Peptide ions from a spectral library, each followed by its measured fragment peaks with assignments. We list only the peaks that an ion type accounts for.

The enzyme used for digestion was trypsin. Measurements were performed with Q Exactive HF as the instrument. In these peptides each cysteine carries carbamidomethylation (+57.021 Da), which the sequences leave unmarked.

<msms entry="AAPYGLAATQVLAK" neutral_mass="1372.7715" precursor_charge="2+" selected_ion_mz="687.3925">
<productMz>115.0866 129.1025 136.0758 143.0815 147.1126 173.0921 201.1231 218.1496 233.1285 240.1335 261.1234 318.1443 331.2330 431.2279 502.2658 545.3058 573.3024 607.3481 616.3552 659.4087 730.4462 801.4824 914.5654 971.5877 1134.6519 1231.6982</productMz>
<height>11 28 64 8 15 6 12 14 73 10 26 39 9 18 17 9 11 10 50 20 38 83 20 100 49 14</height>
<label>"a2" "y1-H2O" "Imm-Y" "b2" "y1" "int. AT" "y2-NH3" "y2" "int. PY-CO" "b3" "int. PY" "int. PYG" "y3" "int. PYGL" "int. PYGLA" "a6" "b6" "y12-H2O^2" "y12^2" "y6" "y7" "y8" "y9" "y10" "y11" "y12"</label>
</msms>
Estimated probability: 99%

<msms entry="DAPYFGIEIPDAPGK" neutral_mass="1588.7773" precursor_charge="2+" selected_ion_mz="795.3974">
<productMz>120.0806 129.1020 130.0860 136.0755 147.1123 159.0762 187.0705 204.1339 256.1288 284.1234 301.1865 372.2228 419.1914 447.1875 465.2119 578.2934 584.3021 697.3848 702.3593 826.4255 939.5081 996.5336 1143.6019</productMz>
<height>63 25 10 23 30 8 8 7 8 29 86 40 17 7 8 11 100 11 8 31 9 52 30</height>
<label>"Imm-F" "y1-H2O" "y1-NH3" "Imm-Y" "y1" "a2" "b2" "y2" "a3" "b3" "y3" "y4" "a4" "b4" "int. PYFG" "int. PYFGI" "y6" "y7" "y13^2" "y8" "y9" "y10" "y11"</label>
</msms>
Estimated probability: 99%